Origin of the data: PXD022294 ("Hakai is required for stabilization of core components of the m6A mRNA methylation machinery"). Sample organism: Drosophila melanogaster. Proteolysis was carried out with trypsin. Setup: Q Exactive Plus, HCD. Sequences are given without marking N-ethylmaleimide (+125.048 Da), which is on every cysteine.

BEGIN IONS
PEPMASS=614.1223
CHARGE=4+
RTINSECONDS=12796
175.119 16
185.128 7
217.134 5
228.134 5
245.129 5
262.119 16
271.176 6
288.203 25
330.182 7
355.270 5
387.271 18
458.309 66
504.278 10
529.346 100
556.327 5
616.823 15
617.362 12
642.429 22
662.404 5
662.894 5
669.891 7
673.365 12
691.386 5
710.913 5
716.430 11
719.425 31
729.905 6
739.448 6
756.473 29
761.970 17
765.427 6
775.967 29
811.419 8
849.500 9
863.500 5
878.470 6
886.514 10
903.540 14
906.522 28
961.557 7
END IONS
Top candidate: KLLENSNKLALVGGIFNLAAVLR, 99%
Formula: C112H193N31O30; Error: +2.9 ppm; Cleavages seen: 12 of 22; Source protein: Fatty acid synthase (FASN1, B7Z001); Neutral mass: 2452.460 Da; Residues the ladder does not order: K1-L3, E4-A10, L11-V12
What each peak is: 175.119 (y1); 185.128 (internal-LA); 228.134 (internal-NL); 262.119 (internal-FN); 271.176 (y2-NH3); 288.203 (y2); 355.270 (b3); 387.271 (y3); 458.309 (y4); 529.346 (y5); 556.327 (b10(2+)); 642.429 (y6); 662.404 (b12(2+)); 710.913 (b14-NH3(2+)); 719.425 (b14(2+)); 739.448 (y7-NH3); 756.473 (y7); 775.967 (b15(2+)); 849.500 (b16(2+)); 886.514 (y8-NH3); 903.540 (y8); 906.522 (b17(2+))